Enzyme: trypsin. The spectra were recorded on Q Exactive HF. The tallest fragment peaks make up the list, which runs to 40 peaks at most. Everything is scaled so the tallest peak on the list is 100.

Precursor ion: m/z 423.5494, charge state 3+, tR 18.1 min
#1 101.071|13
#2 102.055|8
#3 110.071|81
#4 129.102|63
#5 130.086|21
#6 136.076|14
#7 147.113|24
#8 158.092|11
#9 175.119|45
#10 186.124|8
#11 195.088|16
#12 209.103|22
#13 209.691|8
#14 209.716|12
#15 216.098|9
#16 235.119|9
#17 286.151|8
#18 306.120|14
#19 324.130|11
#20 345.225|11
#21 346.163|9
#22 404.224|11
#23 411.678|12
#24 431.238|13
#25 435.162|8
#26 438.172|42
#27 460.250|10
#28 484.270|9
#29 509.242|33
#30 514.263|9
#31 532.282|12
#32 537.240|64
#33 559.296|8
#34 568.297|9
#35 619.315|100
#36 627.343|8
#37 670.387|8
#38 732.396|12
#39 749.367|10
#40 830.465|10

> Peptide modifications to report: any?
Negative.

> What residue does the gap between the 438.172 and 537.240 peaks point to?
The gap is 99.068, which matches valine (V), residue mass 99.068.

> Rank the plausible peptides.
#1 HADNVISQQTR (confidence 98%)

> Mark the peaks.
175.119 = y1; 404.224 = y3; 532.282 = y4; 619.315 = y5; 732.396 = y6; 209.103 = b2; 324.130 = b3; 438.172 = b4; 537.240 = b5; 158.092 = y1-NH3; 306.120 = b3-H2O; 509.242 = a5; 216.098 = SQ internal; 101.071 = imm(Q); 110.071 = imm(H)